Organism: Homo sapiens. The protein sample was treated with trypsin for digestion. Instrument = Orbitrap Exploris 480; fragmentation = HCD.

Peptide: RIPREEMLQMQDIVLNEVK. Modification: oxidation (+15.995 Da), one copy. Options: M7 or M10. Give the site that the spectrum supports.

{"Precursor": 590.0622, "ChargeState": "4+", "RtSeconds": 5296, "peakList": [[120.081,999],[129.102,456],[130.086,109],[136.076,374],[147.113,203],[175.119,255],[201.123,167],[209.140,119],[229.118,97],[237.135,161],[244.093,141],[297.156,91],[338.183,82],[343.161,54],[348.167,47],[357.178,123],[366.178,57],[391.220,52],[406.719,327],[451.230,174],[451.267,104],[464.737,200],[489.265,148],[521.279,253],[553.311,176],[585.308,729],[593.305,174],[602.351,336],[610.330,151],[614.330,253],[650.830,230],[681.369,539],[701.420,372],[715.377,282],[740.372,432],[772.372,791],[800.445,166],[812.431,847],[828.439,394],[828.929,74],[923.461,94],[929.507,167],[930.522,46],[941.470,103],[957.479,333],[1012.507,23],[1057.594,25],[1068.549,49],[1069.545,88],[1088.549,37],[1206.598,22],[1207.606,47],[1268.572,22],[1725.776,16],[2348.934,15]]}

Evidence: b(7)++ at 464.737, b(8)++ at 521.279 and b(9)++ at 585.308. Fits M7. Does not fit M10. It sits on M7: RIPREEM(ox)LQMQDIVLNEVK.

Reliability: 99%
Annotated peaks: 129.102: y(1)-H2O, 130.086: y(1)-NH3, 147.113: y(1), 175.119: b(4)+++, 343.161: int(NEV), 357.178: int(QDI), 391.220: b(6)++, 464.737: b(7)++, 489.265: y(4), 521.279: b(8)++, 585.308: b(9)++, 602.351: y(5), 650.830: b(10)++, 701.420: y(6), 772.372: b(12)++, 1057.594: y(9)